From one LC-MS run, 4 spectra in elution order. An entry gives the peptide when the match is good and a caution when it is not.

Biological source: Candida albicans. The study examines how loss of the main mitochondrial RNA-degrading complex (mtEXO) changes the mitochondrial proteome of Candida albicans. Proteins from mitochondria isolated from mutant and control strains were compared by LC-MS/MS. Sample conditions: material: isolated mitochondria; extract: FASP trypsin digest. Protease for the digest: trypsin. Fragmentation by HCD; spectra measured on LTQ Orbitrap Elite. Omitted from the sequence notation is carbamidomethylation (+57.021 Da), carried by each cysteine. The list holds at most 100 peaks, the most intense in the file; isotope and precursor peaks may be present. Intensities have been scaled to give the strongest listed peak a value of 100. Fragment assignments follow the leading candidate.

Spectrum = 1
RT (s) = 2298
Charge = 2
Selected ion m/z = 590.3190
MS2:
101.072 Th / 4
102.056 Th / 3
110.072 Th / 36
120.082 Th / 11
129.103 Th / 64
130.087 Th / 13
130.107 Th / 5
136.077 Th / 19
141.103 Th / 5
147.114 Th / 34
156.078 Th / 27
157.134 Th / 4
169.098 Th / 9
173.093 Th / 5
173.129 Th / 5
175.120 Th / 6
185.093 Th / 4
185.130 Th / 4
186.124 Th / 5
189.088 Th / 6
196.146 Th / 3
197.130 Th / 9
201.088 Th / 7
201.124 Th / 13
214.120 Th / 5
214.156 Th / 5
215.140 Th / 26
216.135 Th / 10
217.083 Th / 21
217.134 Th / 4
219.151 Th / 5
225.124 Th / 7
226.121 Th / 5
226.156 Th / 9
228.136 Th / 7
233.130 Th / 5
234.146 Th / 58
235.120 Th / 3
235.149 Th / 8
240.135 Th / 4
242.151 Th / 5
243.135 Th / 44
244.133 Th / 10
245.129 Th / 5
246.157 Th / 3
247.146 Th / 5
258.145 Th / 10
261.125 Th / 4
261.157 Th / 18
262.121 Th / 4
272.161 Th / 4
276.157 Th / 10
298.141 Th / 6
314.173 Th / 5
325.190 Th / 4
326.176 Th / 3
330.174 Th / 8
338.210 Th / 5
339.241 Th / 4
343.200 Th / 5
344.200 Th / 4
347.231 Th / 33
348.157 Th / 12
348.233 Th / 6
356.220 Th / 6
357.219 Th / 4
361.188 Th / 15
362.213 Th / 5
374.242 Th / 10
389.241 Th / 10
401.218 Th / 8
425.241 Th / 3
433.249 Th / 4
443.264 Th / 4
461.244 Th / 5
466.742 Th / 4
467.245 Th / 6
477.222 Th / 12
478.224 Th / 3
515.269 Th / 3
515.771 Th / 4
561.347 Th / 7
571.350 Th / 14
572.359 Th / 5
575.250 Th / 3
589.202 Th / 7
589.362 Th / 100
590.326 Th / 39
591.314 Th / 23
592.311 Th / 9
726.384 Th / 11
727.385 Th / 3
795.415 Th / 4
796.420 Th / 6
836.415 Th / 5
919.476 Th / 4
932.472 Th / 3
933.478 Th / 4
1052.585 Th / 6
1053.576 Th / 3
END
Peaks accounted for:
- 147.114: y1
- 276.157: y2
- 389.241: y3
- 357.219: b3
- 129.103: y1-18
- 130.087: y1-17
- 258.145: y2-18
- 314.173: b5-17^2
- 102.056: immonium E
- 130.107: y1-18 isotope
ID: KIDRMM[+15.9949]LEK, less likely; else KIDRM[+15.9949]MLEK, less likely

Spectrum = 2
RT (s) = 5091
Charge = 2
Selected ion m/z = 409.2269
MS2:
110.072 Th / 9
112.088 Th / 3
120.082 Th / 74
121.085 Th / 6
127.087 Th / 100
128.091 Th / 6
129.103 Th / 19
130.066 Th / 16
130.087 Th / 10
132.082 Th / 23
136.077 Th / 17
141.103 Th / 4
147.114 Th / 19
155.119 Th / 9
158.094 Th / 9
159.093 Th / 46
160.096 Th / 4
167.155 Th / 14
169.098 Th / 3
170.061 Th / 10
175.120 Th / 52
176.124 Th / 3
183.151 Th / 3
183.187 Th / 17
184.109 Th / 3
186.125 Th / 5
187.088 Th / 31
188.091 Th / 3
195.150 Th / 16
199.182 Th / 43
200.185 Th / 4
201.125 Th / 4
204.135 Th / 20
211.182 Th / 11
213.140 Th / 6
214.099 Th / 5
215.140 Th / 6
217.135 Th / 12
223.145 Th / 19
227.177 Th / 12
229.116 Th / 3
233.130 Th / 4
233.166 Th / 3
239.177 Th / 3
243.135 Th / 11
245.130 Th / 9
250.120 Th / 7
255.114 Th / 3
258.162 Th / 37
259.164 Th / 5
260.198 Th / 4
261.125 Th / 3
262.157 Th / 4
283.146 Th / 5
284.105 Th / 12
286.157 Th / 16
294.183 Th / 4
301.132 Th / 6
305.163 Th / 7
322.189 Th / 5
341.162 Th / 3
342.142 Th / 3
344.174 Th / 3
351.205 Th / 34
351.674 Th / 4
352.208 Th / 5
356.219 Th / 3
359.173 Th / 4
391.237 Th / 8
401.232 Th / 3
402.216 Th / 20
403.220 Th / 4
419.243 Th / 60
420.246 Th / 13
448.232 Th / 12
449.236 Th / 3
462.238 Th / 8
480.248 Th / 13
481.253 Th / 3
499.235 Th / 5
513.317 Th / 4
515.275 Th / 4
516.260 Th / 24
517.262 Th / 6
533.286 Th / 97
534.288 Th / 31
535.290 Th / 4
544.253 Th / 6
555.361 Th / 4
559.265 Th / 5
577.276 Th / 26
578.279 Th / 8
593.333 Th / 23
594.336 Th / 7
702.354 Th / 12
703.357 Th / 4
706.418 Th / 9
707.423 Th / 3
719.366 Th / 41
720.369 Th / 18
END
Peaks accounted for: none
ID: no reliable match

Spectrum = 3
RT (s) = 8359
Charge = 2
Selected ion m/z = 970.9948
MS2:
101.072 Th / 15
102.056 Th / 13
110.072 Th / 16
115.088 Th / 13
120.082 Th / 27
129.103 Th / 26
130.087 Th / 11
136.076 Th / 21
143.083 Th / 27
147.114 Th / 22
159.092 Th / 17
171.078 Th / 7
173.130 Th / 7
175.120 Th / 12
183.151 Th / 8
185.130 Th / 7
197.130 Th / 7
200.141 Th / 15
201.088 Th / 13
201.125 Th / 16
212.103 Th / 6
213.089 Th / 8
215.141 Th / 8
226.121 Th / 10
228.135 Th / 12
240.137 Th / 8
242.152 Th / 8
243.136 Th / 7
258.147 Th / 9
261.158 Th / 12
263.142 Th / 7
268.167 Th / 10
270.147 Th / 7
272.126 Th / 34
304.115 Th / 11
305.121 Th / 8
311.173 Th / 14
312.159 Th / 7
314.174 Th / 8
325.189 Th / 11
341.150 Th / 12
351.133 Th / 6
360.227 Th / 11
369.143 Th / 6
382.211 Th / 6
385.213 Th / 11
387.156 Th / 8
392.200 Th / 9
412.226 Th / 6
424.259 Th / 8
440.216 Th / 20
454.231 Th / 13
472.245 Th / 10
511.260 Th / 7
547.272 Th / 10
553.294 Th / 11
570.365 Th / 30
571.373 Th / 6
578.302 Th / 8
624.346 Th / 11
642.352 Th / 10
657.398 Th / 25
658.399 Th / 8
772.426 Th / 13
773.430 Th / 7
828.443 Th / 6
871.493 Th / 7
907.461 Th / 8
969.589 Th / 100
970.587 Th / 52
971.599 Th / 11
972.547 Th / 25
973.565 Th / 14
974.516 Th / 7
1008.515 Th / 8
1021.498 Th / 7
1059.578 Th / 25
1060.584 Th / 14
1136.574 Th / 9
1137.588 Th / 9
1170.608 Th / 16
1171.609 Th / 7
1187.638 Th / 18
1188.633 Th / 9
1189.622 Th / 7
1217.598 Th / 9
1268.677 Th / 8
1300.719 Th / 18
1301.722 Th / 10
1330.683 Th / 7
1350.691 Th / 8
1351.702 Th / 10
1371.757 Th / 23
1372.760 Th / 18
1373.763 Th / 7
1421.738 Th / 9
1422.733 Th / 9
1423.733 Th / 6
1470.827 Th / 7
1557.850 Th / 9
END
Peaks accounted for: none
ID: none found
Seems to contain ions of: AAELSVALQSTVDSPLNVK/2 at m/z 971.53, with b2 143.083, y1 147.114, b3 272.126, y3 360.227, y5 570.365, y6 657.398, y8 871.493, y12 1300.719, y15 1557.850

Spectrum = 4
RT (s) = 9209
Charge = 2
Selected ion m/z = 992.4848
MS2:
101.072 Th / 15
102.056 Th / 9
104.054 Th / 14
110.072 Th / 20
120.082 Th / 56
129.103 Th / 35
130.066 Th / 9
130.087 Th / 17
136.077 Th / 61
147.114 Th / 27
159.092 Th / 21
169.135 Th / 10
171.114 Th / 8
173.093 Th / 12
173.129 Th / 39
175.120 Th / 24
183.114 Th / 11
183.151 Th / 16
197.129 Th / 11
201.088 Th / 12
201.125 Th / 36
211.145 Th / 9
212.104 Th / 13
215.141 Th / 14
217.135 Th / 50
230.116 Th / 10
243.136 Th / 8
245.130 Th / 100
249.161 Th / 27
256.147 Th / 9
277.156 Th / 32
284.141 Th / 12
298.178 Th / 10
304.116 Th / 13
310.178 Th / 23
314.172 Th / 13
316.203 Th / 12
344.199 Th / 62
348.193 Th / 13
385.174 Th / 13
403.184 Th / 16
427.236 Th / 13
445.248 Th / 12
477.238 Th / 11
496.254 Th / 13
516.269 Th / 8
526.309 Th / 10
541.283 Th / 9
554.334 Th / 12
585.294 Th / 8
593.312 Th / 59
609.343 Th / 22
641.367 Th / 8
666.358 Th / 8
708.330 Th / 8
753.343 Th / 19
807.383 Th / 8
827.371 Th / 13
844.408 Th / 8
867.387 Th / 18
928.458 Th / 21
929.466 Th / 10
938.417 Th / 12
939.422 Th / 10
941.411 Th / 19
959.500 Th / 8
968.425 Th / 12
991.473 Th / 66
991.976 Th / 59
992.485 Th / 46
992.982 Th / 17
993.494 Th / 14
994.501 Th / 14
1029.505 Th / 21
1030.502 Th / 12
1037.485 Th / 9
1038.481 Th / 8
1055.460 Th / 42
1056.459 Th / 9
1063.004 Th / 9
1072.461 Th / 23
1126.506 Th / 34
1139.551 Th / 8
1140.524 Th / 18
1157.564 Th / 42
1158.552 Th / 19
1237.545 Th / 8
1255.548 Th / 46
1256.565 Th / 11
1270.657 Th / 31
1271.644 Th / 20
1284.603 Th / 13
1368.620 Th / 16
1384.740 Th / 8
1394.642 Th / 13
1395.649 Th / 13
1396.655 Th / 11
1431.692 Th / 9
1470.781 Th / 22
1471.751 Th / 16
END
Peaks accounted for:
- 147.114: y1
- 807.383: y7
- 938.417: y8
- 1037.485: y9
- 1394.642: y12
- 277.156: b2
- 348.193: b3
- 477.238: b4
- 129.103: y1-18
- 130.087: y1-17
- 249.161: a2
- 992.485: precursor^2
- 101.072: immonium Q
- 102.056: immonium E
- 104.054: immonium M
- 136.077: immonium Y
- 939.422: y8 isotope
- 992.982: precursor^2 isotope
- 1038.481: y9 isotope
- 1395.649: y12 isotope
- 1396.655: y12 2nd isotope
ID: YLAEITQQVMEDLESSK, more likely than not